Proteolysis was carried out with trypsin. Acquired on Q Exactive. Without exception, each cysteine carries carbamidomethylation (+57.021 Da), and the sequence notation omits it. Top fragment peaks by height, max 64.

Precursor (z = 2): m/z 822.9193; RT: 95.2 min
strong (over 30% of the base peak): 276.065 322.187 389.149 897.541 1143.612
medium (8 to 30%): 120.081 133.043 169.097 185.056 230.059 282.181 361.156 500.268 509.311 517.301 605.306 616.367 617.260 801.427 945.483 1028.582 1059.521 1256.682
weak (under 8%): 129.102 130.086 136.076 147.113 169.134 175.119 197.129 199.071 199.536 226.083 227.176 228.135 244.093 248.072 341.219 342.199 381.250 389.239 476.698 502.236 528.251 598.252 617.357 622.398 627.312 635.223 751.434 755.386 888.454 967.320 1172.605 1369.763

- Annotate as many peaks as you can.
  276.065 is b2, 389.149 is b3, 897.541 is y8, 1143.612 is y10, 1028.582 is y9, 1256.682 is y11, 517.301 is y4, 616.367 is y5, 133.043 is a1, 169.097 is internal PA, 500.268 is y4-NH3, 282.181 is internal PAI, 509.311 is internal PAIVQ, 617.260 is b5, 361.156 is a3, 341.219 is internal IVQ, 129.102 is y1-H2O, 228.135 is internal VQ, 130.086 is y1-NH3, 381.250 is internal PAIV, 248.072 is a2, 389.239 is y3, 227.176 is internal LL, 147.113 is y1, 502.236 is b4

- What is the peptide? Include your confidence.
  1) CDLLDMPAIVQLEK, probability 99%

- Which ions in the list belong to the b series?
  b2, b3, b4 and b5.

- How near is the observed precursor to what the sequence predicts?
  Since the calculated m/z is 822.9204, the error works out to -1.3 ppm.

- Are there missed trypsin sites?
  Zero missed sites.